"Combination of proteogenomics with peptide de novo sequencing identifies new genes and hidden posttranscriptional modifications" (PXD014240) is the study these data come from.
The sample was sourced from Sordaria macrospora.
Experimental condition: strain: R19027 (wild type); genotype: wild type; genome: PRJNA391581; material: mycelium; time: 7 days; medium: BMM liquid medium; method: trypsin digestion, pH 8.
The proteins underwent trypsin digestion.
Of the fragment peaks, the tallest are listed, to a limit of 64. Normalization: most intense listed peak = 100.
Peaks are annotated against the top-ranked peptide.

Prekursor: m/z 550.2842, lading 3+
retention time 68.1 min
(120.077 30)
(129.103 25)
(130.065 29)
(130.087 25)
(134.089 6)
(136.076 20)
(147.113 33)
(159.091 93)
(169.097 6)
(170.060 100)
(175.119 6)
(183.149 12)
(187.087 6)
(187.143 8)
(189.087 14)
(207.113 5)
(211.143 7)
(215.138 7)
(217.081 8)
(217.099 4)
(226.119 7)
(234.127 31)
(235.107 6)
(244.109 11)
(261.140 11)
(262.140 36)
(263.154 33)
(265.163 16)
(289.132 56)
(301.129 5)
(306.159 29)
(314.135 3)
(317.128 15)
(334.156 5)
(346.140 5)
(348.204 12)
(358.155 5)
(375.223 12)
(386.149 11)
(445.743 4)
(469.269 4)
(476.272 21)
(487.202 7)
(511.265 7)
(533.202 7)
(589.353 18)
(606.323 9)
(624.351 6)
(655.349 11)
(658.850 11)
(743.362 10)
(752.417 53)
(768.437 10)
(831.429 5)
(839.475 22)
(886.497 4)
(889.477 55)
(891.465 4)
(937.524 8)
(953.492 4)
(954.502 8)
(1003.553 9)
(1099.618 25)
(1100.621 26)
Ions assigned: {"y1": 147.11, "y2": 262.14, "y3": 375.22, "y4": 476.27, "y5": 589.35, "y6": 752.42, "y7": 889.48, "y9": 1099.62, "b2": 334.16, "y1-18": 129.10, "y1-17": 130.09, "y10-17^2+": 606.32, "a2": 306.16, "int(SEP)": 314.14, "int(PLH)": 348.20, "int(PLHY)": 511.27, "int(PLHYL)": 624.35, "Y immonium": 136.08, "W immonium": 159.09, "y9 isotope": 1100.62}
Best match: WFSEPLHYLTLDK
P(correct): 99%
Mods: none
Calculated monoisotopic mass: 1647.8297 Da
Precursor error: +0.7 ppm
Backbone bonds with an ion: 9 of 12
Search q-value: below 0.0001
From protein: Protein arginine N-methyltransferase (SMACR_02353, A0A8S8ZTB2)
Measured neutral mass: 1647.831 Da
Residues whose order the peaks leave open: W1-F2, S3-E4, P5-L6